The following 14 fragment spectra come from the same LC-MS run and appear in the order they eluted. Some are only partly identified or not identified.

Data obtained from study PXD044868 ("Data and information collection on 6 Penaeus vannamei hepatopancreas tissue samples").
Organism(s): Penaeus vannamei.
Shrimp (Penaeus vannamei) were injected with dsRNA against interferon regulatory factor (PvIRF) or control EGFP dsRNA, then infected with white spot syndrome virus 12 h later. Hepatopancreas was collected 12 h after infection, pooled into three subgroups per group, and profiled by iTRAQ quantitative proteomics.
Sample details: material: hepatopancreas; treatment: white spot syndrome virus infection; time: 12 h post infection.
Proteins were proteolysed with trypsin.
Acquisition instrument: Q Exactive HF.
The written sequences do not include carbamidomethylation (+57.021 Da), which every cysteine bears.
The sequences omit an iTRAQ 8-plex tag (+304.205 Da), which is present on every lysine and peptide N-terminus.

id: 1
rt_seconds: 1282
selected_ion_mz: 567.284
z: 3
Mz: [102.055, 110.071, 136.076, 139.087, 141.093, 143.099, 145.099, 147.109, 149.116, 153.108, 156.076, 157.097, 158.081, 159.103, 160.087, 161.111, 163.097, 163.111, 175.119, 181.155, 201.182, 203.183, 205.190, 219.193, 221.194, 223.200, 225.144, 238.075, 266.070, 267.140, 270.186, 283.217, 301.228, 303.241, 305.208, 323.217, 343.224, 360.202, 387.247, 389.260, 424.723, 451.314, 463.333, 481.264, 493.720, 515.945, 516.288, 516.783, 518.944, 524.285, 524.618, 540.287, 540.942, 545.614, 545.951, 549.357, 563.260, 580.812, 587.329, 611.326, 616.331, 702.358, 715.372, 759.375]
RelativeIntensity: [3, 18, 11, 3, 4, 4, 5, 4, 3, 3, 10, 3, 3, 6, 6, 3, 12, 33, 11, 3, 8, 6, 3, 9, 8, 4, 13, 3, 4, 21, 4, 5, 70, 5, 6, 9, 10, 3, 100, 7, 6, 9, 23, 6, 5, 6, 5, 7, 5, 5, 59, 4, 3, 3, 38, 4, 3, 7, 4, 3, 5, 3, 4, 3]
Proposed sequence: REEELAQAM[Oxidation]M[Oxidation]R [0.90]
Modifications: oxidation on M9 and oxidation on M10; Monoisotopic mass: 1698.8336 Da; Order taken from the database: R1-E3
Peak annotations: y1 at 175.119, b3^2+ at 360.202, b4^2+ at 424.723, b5^2+ at 481.264, b6^2+ at 516.783, b7^2+ at 580.812, b8^2+ at 616.331, precursor-64^3+ at 545.951, Imm-E at 102.055

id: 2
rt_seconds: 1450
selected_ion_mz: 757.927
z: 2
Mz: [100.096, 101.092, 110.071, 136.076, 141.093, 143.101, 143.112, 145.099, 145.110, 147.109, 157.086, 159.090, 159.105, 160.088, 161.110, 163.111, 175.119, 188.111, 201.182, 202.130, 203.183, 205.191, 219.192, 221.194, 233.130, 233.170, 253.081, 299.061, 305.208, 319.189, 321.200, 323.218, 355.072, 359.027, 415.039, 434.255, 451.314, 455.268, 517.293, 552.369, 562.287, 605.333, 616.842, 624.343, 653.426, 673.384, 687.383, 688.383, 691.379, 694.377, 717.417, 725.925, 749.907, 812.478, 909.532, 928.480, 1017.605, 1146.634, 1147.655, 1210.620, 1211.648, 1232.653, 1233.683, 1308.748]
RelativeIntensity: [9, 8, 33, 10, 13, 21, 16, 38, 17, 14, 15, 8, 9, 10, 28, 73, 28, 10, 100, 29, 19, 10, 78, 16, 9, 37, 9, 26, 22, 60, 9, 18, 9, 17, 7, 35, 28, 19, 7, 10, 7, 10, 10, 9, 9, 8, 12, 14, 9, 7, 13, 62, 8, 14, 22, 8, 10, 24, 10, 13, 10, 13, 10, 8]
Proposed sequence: EM[Oxidation]LQQNK [0.50]
Peak annotations: y1 at 451.314, b1 at 434.255, b3 at 694.377, y6-64 at 1017.605, b2-64 at 517.293, precursor-64^2+ at 725.925

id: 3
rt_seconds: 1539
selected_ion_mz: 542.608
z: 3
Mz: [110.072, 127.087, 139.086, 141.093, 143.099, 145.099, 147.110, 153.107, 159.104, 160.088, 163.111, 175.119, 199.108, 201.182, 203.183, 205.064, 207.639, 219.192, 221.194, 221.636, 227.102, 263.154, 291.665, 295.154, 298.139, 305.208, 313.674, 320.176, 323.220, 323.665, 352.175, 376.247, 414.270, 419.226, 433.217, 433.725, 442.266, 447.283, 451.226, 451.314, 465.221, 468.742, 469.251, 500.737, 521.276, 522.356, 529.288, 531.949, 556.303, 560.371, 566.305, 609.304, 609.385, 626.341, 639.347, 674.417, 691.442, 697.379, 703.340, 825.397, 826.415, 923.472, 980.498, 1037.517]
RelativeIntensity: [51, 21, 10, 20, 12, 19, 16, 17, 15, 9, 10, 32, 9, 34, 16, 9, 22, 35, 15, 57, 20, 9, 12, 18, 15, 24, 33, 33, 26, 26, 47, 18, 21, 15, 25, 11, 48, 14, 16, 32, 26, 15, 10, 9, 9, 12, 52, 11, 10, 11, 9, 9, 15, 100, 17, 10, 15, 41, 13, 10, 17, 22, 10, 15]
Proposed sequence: HM[Oxidation]GGPEAPPAWR [0.99]
Modifications: oxidation on M2; Monoisotopic mass: 1624.8087 Da; Order taken from the database: P9-W11
Peak annotations: y1 at 175.119, y4 at 529.288, y5 at 626.341, y5^2+ at 313.674, y6 at 697.379, y7 at 826.415, y8 at 923.472, y9 at 980.498, y10 at 1037.517, b1 at 442.266, b1^2+ at 221.636, b2^2+ at 295.154, b3^2+ at 323.665, b4 at 703.340, b4^2+ at 352.175, b6^2+ at 465.221, b7^2+ at 500.737, y5-17 at 609.304, b4-64 at 639.347, a1 at 414.270, precursor-64^3+ at 521.276, internal PE-28 at 199.108, internal M[Oxidation]G at 205.064, internal PE at 227.102, internal PEA at 298.139, Imm-H at 110.072, tag ion at 305.208

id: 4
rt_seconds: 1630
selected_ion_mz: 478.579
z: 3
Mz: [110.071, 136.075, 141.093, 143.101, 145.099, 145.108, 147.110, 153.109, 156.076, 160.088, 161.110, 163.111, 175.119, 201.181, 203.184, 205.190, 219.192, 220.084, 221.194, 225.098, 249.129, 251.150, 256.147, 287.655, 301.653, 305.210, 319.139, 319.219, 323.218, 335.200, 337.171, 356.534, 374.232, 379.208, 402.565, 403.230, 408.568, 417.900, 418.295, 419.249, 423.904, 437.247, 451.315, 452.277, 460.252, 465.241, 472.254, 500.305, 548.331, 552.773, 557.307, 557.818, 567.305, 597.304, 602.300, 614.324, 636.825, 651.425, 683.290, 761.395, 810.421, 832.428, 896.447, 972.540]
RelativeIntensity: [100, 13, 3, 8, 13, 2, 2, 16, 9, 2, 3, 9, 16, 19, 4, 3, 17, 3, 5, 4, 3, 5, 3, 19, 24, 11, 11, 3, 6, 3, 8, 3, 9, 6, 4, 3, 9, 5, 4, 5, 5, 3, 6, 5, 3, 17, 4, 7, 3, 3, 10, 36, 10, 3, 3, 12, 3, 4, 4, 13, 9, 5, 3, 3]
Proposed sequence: CHAFGPGLDR [0.99]
Modifications: only the fixed ones; Monoisotopic mass: 1432.7188 Da; Order taken from the database: L8-D9
Peak annotations: y1 at 175.119, y3 at 403.230, y4 at 460.252, y5 at 557.307, y6 at 614.324, y7 at 761.395, y8 at 832.428, b1 at 465.241, b2 at 602.300, b2^2+ at 301.653, b3^2+ at 337.171, y6-17 at 597.304, a1 at 437.247, Imm-H at 110.071, tag ion at 305.210

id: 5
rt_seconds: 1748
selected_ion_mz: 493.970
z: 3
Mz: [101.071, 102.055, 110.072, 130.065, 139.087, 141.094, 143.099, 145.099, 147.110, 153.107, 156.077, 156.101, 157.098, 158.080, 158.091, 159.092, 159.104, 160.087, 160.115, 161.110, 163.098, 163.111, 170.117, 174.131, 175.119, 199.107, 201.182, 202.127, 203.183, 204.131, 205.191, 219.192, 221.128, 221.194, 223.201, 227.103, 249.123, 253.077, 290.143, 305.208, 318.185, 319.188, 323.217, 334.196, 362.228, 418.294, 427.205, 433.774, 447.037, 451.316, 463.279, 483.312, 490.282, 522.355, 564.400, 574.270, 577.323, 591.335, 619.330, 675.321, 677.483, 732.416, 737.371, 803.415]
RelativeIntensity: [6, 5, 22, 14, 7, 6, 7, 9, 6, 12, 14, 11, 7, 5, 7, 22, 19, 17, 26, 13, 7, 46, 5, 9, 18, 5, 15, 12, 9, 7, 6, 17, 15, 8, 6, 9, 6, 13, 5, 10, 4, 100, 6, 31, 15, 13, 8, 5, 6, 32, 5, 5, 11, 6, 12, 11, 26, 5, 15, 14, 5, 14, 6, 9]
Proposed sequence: GTNPELIK [0.90]
Modifications: only the fixed ones; Monoisotopic mass: 1478.8918 Da; Order taken from the database: P4-E5
Peak annotations: y1 at 451.316, y2 at 564.400, y3 at 677.483, b1 at 362.228, b2 at 463.279, b3 at 577.323, b5 at 803.415, Imm-E at 102.055, tag ion at 305.208

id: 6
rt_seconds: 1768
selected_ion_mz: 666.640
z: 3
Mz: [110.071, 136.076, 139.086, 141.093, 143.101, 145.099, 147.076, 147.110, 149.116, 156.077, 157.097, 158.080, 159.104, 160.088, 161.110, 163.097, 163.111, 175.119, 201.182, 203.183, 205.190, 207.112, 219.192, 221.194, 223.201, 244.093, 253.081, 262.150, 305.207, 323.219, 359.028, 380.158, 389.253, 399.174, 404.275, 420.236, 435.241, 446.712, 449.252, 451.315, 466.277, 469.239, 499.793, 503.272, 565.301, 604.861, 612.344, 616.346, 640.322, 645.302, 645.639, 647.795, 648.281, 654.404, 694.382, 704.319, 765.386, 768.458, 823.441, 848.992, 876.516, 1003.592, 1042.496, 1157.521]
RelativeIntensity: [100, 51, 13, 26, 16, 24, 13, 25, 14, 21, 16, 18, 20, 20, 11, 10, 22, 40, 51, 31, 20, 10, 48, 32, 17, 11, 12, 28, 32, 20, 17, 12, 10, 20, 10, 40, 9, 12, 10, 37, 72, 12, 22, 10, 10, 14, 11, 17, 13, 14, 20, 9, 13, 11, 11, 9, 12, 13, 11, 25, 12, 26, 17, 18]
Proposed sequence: DM[Oxidation]HHDNYNLFESR [0.99]
Modifications: oxidation on M2; Monoisotopic mass: 1996.9004 Da; Order taken from the database: M2-H3, N6-Y7, N8-E11
Peak annotations: y1 at 175.119, y2 at 262.150, y6 at 765.386, y8 at 1042.496, y9 at 1157.521, y10^2+ at 647.795, b1 at 420.236, b2-64 at 503.272, Imm-H at 110.071, Imm-Y at 136.076

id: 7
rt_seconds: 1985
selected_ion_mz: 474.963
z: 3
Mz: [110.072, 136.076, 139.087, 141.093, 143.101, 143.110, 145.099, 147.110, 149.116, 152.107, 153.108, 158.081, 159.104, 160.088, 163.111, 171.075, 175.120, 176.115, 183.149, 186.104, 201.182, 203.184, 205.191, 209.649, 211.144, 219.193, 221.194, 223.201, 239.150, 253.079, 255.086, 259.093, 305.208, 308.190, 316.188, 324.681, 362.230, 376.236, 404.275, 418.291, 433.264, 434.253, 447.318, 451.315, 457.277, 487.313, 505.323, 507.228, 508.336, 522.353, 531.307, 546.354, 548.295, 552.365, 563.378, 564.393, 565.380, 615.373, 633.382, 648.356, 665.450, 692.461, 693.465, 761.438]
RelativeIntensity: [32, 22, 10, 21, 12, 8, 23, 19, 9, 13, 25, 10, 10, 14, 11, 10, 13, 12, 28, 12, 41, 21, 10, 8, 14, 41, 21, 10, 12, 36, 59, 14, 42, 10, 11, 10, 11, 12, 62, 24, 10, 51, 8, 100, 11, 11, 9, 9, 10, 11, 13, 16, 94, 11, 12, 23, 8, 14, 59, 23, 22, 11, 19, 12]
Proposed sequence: ENPLTIK [0.95]
Modifications: only the fixed ones; Monoisotopic mass: 1421.8703 Da; Order taken from the database: P3-L4
Peak annotations: y1 at 451.315, y2 at 564.393, y3 at 665.450, b1 at 434.253, b2 at 548.295

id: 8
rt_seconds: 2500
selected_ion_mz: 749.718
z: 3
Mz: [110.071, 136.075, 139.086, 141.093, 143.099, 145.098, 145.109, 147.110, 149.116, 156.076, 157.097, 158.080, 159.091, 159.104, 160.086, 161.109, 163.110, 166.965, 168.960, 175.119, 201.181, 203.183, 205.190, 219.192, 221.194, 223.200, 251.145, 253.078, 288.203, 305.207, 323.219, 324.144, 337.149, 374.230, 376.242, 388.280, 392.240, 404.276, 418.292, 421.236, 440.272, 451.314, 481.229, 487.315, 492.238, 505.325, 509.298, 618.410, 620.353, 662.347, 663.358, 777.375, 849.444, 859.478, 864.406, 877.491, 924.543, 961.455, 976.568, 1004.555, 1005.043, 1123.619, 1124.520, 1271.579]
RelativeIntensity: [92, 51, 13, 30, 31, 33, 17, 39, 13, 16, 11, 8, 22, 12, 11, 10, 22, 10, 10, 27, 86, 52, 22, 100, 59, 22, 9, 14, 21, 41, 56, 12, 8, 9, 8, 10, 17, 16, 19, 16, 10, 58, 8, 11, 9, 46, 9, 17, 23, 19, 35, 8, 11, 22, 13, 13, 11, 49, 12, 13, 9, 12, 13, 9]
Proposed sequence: SIPSSTVFYPSDAVSTER [0.99]
Modifications: only the fixed ones; Monoisotopic mass: 2246.1373 Da; Order taken from the database: P3-T6, A13-V14, S15-E17
Peak annotations: y1 at 175.119, y4 at 492.238, y6 at 662.347, y7 at 777.375, y8 at 864.406, y9 at 961.455, y9^2+ at 481.229, y10 at 1124.520, y11 at 1271.579, b1 at 392.240, b2 at 505.325, b6 at 877.491, b7 at 976.568, b8 at 1123.619, b2-18 at 487.315, b6-18 at 859.478, Imm-Y at 136.075

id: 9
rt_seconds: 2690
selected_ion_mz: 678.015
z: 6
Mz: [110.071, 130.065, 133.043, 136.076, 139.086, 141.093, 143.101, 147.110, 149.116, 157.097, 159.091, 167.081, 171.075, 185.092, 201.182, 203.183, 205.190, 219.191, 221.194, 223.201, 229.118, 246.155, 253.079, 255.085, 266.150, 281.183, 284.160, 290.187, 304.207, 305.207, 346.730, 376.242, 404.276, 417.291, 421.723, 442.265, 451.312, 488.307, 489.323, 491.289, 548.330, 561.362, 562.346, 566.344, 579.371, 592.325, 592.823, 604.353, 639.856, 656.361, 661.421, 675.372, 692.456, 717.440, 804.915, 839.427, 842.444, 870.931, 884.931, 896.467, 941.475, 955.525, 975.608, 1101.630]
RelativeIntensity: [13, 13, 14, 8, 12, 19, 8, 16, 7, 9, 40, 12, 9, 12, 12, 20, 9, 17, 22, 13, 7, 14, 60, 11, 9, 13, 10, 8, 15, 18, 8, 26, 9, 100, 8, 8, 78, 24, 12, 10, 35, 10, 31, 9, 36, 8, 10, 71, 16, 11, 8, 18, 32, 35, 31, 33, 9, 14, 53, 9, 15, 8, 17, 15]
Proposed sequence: AIDIPAQGHAASGDCIVSGWGTTSEGGSTPSVLQK [0.90]
Modifications: only the fixed ones; Monoisotopic mass: 4062.0578 Da; Order taken from the database: P5-A10, S12-D14, V17-T29, P30-V32
Peak annotations: y1 at 451.312, y2 at 579.371, y2^2+ at 290.187, y3 at 692.456, y3^2+ at 346.730, y6 at 975.608, y6^2+ at 488.307, b1 at 376.242, b2 at 489.323, b3 at 604.353, b4 at 717.440, b10^2+ at 639.856, b11^2+ at 675.372, b14^2+ at 804.915, b15^2+ at 884.931, b16^2+ at 941.475, y2-18 at 561.362, y2-17 at 562.346, internal PS-28 at 157.097, internal PS-18 at 167.081, internal PS at 185.092, internal ID at 229.118, internal PSV-18 at 266.150, internal PSV at 284.160, Imm-H at 110.071, Imm-C(cam) at 133.043, Imm-W at 159.091

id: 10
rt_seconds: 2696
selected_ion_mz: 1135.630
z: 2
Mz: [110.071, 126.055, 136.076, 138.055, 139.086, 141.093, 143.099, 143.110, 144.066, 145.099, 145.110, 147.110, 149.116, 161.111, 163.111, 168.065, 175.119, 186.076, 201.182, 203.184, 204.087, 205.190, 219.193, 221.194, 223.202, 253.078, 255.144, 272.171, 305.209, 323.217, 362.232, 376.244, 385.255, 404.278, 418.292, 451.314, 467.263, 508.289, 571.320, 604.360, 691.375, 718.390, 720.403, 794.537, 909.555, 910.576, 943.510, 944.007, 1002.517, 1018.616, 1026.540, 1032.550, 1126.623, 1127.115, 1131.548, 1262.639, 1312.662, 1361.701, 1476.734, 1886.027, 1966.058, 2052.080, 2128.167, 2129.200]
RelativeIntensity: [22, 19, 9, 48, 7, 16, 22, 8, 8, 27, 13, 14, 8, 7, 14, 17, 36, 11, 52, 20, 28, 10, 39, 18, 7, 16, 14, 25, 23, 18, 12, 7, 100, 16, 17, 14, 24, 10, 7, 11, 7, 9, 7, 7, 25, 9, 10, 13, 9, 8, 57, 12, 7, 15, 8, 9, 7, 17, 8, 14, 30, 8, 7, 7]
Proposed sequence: GKDVTENSIFADLPR [0.99]
Modifications: only the fixed ones; Monoisotopic mass: 2269.2528 Da; Order taken from the database: T5-E6, N7-S8, A11-D12
Peak annotations: y1 at 175.119, y2 at 272.171, y3 at 385.255, y5 at 571.320, y6 at 718.390, y9 at 1032.550, y11 at 1262.639, y12 at 1361.701, y13 at 1476.734, b1 at 362.232, b2 at 794.537, b3 at 909.555, b8^2+ at 720.403, b12 at 1886.027, b12^2+ at 943.510, y2-17 at 255.144, precursor-18^2+ at 1126.623, precursor-17^2+ at 1127.115, b12^2+ isotope at 944.007

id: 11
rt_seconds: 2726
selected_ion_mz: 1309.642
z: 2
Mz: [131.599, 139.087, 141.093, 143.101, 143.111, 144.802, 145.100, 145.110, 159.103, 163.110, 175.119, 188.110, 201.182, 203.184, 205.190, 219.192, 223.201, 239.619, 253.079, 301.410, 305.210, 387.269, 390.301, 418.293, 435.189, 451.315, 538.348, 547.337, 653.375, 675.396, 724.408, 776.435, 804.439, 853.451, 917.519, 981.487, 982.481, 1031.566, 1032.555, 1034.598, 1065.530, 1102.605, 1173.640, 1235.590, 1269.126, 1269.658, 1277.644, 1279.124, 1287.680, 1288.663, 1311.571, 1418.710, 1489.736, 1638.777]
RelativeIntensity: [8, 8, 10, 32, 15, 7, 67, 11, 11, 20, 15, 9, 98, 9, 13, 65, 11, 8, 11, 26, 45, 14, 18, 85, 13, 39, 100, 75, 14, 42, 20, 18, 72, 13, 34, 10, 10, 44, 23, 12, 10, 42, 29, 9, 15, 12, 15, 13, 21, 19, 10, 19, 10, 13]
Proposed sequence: LEQELNAANMAM[Oxidation]EEADSK [0.90]; alternatively LEQELNAANM[Oxidation]AMEEADSK [0.05]
Modifications: oxidation on M12; Monoisotopic mass: 2617.2825 Da; Order taken from the database: none
Peak annotations (first sequence): y1 at 451.315, y2 at 538.348, y3 at 653.375, y4 at 724.408, y5 at 853.451, y6 at 982.481, b1 at 418.293, b2 at 547.337, b3 at 675.396, b4 at 804.439, b5 at 917.519, b6 at 1031.566, b7 at 1102.605, b8 at 1173.640, b9 at 1287.680, b10 at 1418.710, b11 at 1489.736, y7-64 at 1065.530, b9-18 at 1269.658, a1 at 390.301, precursor-64^2+ at 1277.644, tag ion at 305.210

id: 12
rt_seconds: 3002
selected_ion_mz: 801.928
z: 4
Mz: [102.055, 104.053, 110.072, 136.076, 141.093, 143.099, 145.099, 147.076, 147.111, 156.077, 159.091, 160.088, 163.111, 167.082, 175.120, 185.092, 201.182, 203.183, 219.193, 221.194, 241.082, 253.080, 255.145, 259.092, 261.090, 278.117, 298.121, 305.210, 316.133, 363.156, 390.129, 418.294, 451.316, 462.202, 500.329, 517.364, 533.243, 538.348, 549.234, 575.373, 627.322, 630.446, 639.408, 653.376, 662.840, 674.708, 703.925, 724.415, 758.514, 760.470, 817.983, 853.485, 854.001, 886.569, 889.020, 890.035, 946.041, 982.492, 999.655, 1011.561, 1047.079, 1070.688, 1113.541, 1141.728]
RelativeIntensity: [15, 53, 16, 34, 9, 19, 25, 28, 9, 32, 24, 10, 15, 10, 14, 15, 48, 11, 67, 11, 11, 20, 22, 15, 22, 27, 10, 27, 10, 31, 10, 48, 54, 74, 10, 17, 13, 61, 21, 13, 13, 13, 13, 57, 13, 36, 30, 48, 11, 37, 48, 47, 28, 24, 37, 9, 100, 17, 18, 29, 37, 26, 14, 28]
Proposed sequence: LGKLEQELNAANMAMEEADSK [0.99]
Modifications: only the fixed ones; Monoisotopic mass: 3203.6934 Da; Order taken from the database: G2-E5, N9-A14
Peak annotations: y1 at 451.316, y2 at 538.348, y3 at 653.376, y4 at 724.415, y6 at 982.492, y7 at 1113.541, b1 at 418.294, b5^2+ at 575.373, b6^2+ at 639.408, b7^2+ at 703.925, b8^2+ at 760.470, internal MEE at 390.129, Imm-E at 102.055, Imm-M at 104.053, tag ion at 305.210

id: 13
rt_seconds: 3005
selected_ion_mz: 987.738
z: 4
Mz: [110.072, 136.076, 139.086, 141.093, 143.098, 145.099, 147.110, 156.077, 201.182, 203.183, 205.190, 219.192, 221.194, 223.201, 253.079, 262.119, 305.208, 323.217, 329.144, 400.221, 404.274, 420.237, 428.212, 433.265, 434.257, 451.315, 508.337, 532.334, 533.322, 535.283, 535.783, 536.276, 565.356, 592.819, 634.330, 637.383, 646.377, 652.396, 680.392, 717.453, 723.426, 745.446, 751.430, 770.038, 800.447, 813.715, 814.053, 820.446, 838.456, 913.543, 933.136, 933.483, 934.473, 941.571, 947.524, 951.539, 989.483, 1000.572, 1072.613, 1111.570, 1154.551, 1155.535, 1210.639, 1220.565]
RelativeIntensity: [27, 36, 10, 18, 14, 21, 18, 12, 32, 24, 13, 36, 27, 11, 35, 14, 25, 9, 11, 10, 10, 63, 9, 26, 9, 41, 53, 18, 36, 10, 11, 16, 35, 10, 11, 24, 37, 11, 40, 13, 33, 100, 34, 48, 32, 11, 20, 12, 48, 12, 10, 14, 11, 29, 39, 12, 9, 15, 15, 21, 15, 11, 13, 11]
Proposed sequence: QVNVPVMTNNDCDSVYGIVGDGVVCIDGTGGK [0.90]
Modifications: only the fixed ones; Monoisotopic mass: 3946.9324 Da; Order taken from the database: P5-V6, T8-V23, G28-T29
Peak annotations: y1 at 451.315, y2 at 508.337, y3 at 565.356, y5 at 723.426, y6 at 838.456, y7 at 951.539, y8 at 1111.570, y9 at 1210.639, b1 at 433.265, b2 at 532.334, b3 at 646.377, b4 at 745.446, b6 at 941.571, b7 at 1072.613, y6-18 at 820.446, a4 at 717.453, internal VGDG at 329.144, Imm-Y at 136.076, tag ion at 305.208

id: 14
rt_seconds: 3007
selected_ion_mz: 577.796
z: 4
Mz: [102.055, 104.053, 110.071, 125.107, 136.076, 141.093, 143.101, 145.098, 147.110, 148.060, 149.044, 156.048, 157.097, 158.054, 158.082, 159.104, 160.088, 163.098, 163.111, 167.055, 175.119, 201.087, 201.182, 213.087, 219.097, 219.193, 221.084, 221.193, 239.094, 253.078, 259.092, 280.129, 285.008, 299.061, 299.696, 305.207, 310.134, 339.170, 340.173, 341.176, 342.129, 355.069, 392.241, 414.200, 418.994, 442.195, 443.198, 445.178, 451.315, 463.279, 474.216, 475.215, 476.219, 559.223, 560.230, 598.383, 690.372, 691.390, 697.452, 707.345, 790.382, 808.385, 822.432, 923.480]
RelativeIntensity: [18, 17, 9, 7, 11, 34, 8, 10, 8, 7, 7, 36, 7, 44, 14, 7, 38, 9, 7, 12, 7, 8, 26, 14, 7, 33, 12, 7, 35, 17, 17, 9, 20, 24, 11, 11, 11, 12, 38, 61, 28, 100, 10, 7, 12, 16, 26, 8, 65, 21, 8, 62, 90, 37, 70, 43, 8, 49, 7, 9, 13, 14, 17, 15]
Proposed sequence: SALDMTPDEMSEVFK [0.99]
Modifications: only the fixed ones; Monoisotopic mass: 2307.1588 Da; Order taken from the database: L3-D4, P7-E12
Peak annotations: y1 at 451.315, y2 at 598.383, y2^2+ at 299.696, y3 at 697.452, b1 at 392.241, b2 at 463.279, b4 at 691.390, b5 at 822.432, b6 at 923.480, Imm-E at 102.055, Imm-M at 104.053